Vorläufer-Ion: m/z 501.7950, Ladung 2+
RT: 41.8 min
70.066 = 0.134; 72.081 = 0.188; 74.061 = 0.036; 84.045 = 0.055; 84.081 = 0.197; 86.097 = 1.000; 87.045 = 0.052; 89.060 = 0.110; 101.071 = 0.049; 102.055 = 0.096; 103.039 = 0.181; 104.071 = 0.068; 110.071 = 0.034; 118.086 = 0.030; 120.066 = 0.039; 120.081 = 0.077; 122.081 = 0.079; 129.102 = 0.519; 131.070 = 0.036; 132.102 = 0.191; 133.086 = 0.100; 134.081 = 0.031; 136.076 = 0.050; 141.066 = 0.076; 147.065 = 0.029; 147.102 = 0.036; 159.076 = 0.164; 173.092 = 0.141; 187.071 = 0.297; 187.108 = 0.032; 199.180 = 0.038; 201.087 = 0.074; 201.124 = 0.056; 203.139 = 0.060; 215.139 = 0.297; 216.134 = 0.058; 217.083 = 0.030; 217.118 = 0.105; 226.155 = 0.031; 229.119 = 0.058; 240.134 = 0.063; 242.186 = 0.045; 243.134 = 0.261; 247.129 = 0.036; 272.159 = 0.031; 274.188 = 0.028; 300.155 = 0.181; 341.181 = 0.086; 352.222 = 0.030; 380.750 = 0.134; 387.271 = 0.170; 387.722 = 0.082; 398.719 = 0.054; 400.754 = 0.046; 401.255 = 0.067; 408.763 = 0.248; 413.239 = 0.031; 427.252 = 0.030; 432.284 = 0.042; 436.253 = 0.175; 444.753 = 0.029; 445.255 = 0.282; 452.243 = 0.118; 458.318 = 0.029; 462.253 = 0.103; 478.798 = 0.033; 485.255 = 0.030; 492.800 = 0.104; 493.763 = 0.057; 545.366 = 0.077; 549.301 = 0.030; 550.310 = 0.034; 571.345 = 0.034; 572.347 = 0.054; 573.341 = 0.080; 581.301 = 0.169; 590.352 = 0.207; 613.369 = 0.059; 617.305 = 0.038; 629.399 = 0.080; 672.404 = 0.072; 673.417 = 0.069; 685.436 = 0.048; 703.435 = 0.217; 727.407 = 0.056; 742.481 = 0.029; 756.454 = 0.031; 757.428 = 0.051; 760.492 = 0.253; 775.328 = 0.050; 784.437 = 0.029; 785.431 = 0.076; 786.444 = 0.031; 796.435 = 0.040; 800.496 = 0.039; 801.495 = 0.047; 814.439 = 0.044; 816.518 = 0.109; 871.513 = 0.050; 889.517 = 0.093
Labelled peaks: y1+ +L (132.102), y2+ +D (247.129), y4+ +KS (462.253), y5+ +K (590.352), y6+ +L (703.435), y6++ (352.222), y7+ +L (816.518), y7++ (408.763), b2+ +GE (187.071), b3+ +L (300.155), b4+ +L (413.239), b7+ +KKS (756.454), y2-H2O+ (229.119), a2+ (159.076), a3+ (272.159), imm E-H2O (84.045), imm K-NH3 (84.081), imm L/I (86.097), imm E (102.055)
Likeliest peptide: GELLKKSDL
Reliability: 0.99
Mods: none
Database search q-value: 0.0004
Measured neutral mass: 1001.575 Da
Residues whose order the peaks leave open: G1-E2, K6-S7
Likely co-fragmented peptide: LESKLKTAL, charge 2, m/z 501.81; its peaks: y2+ (203.139), b2+ (243.134), y4+ (432.284), y5+ (545.366), b5+ (571.345), y7+ (760.492)

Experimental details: Sampled organism(s): Homo sapiens. Experimental condition: strain: HMy2.C1R transfected with HLA-B*40:02; material: B lymphoblastoid cells; extract: HLA class I-bound peptides (W6/32 immunoaffinity, acid elution). Peptides analyzed as is, no protease digest. Recorded with HCD fragmentation (instrument: Q Exactive).